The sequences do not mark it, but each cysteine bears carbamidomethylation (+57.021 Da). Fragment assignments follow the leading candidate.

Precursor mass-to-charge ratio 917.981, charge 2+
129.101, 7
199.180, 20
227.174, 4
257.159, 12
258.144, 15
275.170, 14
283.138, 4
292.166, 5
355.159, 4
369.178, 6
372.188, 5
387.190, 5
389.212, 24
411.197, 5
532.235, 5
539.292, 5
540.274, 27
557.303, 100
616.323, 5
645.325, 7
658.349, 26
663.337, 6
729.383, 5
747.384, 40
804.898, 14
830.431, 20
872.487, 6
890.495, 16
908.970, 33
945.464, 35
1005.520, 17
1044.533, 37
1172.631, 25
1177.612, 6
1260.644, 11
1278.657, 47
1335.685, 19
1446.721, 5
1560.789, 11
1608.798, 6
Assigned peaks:
m/z 275.170: y2
m/z 389.212: y3
m/z 557.303: y5
m/z 658.349: y6
m/z 729.383: y7
m/z 830.431: y8
m/z 945.464: y9
m/z 1044.533: y10
m/z 1172.631: y11
m/z 1335.685: y12
m/z 747.384: y14^2
m/z 1608.798: y15
m/z 804.898: y15^2
m/z 227.174: b2
m/z 663.337: b6
m/z 890.495: b8
m/z 1005.520: b9
m/z 1177.612: b11
m/z 1278.657: b12
m/z 1446.721: b14
m/z 1560.789: b15
m/z 129.101: y1-H2O
m/z 257.159: y2-H2O
m/z 258.144: y2-NH3
m/z 372.188: y3-NH3
m/z 540.274: y5-NH3
m/z 645.325: b6-H2O
m/z 872.487: b8-H2O
m/z 1260.644: b12-H2O
m/z 199.180: a2
m/z 908.970: prec-H2O^2
m/z 283.138: internal PAN
m/z 292.166: internal YK
m/z 387.190: internal LDGT
m/z 411.197: internal PANQ
Call: LLDGTYKVDTATPANQK 99%
PTMs: none
Elemental formula: C80H131N21O28
Calculated monoisotopic mass: 1833.9472 Da
Matched intensity: 96%
Cleavages seen: 12 of 16
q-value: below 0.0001
From protein: Flagellin (hag, P02968)
Protein positions: 137-153
Protein's organism: Bacillus subtilis
Measured neutral mass: 1833.947 Da
Stretches of unproven order: G4-T5, P13-A14, Q16-K17

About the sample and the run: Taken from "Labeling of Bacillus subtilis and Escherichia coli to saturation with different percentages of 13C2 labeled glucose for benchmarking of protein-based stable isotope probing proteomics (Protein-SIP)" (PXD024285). The study covers Escherichia coli and Bacillus subtilis subsp. subtilis 6051-HGW. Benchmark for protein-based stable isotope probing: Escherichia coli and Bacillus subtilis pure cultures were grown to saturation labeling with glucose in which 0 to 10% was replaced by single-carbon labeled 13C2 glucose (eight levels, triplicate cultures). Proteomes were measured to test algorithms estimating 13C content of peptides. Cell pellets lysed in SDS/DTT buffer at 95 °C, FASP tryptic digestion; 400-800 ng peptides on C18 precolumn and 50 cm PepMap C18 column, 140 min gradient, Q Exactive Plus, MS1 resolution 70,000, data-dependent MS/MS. Protease: trypsin. The spectra come from Q Exactive Plus, and fragmentation was by HCD.